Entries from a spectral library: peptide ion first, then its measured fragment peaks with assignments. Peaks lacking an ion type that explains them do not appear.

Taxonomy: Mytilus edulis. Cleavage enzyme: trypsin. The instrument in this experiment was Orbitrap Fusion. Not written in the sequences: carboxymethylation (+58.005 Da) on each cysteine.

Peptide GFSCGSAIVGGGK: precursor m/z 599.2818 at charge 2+
120.081 378 imm F
177.103 999 a2+
205.098 267 b2+
221.060 212 int SC-CO
249.056 100 int SC
261.157 67 y3+
274.119 127 b3-H2O+
292.130 104 b3+
318.179 437 y4+
417.248 368 y5+
530.331 165 y6+
601.371 173 y7+
688.405 208 y8+
745.425 569 y9+
906.440 250 y10+
993.470 397 y11+
Match probability: 99%

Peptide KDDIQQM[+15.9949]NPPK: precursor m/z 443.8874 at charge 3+
129.102 193 y1-H2O+
130.086 49 y1-NH3+
147.113 125 y1+
184.109 54 int NP-CO
195.113 48 int PP
212.103 49 int NP
226.119 68 b2-H2O+
226.156 97 y2-H2O+
227.103 16 b2-NH3+
231.062 24 int DD
242.150 17 int IQ
244.130 185 b2+
244.166 475 y2+
257.125 21 int QQ
262.087 42 int M[+15.9949]N
300.653 25 b5++
323.209 68 y3-H2O+
341.147 108 b3-H2O+
341.220 999 y3+
342.132 69 b3-NH3+
344.146 36 int DDI
359.157 288 b3+
390.148 20 int QM[+15.9949]N
429.688 16 b7-NH3++
437.255 21 y4-H2O+
438.238 101 y4-NH3+
454.232 71 b4-H2O+
455.264 140 y4+
472.243 324 b4+
538.302 65 y5-CH4SO+
582.295 22 b5-H2O+
583.279 70 b5-NH3+
600.303 176 b5+
602.301 126 y5+
666.362 49 y6-CH4SO+
710.356 21 b6-H2O+
711.339 53 b6-NH3+
713.335 79 y6-NH3+
728.361 62 b6+
730.362 57 y6+
811.402 21 b7-CH4SO+
841.382 25 y7-NH3+
858.380 17 b7-NH3+
875.404 22 b7+
Match probability: 90%
Not ruled out: KDDLQQM[+15.9949]NPPK 5%

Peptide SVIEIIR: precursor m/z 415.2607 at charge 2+
112.087 17 imm R-NH3
158.094 22 y1-NH3+
159.114 999 a2+
175.120 164 y1+
187.109 156 b2+
199.181 34 int II-CO
215.140 101 int IE-CO
227.175 36 int II
243.135 148 int IE
271.178 137 y2-NH3+
288.204 50 y2+
356.219 53 int IEI
384.261 36 y3-NH3+
401.290 276 y3+
512.319 52 y4-H2O+
530.333 408 y4+
643.417 694 y5+
Match probability: 95%

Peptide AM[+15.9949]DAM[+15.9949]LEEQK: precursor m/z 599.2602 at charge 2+
129.102 269 y1-H2O+
147.113 388 y1+
155.082 433 b2-CH4SO+
219.081 500 b2+
258.145 283 y2-NH3+
270.109 274 b3-CH4SO+
334.107 518 b3+
386.204 348 y3-H2O+
533.255 277 y4+
646.336 374 y5+
793.383 438 y6+
800.412 264 y7-CH4SO+
864.424 390 y7+
979.438 999 y8+
Match probability: 99%